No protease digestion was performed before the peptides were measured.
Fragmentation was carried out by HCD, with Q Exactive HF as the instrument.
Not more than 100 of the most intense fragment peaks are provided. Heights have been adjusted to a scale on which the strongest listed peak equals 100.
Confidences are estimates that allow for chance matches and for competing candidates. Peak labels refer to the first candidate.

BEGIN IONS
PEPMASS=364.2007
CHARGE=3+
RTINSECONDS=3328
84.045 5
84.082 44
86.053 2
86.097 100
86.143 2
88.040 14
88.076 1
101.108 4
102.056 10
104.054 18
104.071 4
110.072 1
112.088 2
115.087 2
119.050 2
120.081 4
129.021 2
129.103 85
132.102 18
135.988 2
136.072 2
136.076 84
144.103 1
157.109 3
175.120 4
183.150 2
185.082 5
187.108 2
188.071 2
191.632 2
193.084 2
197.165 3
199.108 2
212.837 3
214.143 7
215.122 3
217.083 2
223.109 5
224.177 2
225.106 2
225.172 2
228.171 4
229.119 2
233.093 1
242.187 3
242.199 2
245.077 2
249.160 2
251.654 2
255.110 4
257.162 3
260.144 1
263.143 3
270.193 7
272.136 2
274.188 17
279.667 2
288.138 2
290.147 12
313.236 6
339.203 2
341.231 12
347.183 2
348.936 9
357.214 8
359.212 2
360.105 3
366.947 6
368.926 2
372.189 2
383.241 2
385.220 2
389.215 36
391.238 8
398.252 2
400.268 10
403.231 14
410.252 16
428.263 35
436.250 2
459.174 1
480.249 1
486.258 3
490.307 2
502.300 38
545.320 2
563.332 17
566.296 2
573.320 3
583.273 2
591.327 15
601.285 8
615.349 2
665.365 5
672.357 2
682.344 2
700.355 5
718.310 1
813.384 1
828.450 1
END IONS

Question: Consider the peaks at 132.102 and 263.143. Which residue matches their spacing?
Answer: It works out to 131.041, which fits methionine (M) (residue mass 131.040).

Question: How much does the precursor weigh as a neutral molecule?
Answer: Taking the proton mass 1.00728 off the m/z and then multiplying by 3 gives 1089.580 Da.

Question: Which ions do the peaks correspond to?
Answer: y1 +I at 132.102, y2 +M at 263.143, y3 +K at 391.238, y4 +V at 490.307, b2 +KL at 242.187, b3 +D at 357.214, b4 +E at 486.258, b5 +D at 601.285, b6 +V at 700.355, b7 +K at 828.450, b8++ +M at 480.249, b2-H2O at 224.177, b3-H2O at 339.203, b5-H2O at 583.273, b6-H2O at 682.344, a1 at 101.108, a6 at 672.357, int. VKM at 359.212, int. DED at 360.105, int. DEDV at 459.174, E-H2O immonium at 84.045, K-NH3 immonium at 84.082, L/I immonium at 86.097, D immonium at 88.040, E immonium at 102.056, M immonium at 104.054

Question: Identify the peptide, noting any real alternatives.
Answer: KLDEDVKMI [99%]
Likely interfering peptide: RLASYLDRV [z=3] - b2 at 270.193, y2 at 274.188, b3 at 341.231, y3 at 389.215, b4 at 428.263, y4 at 502.300, b5 at 591.327, y5 at 665.365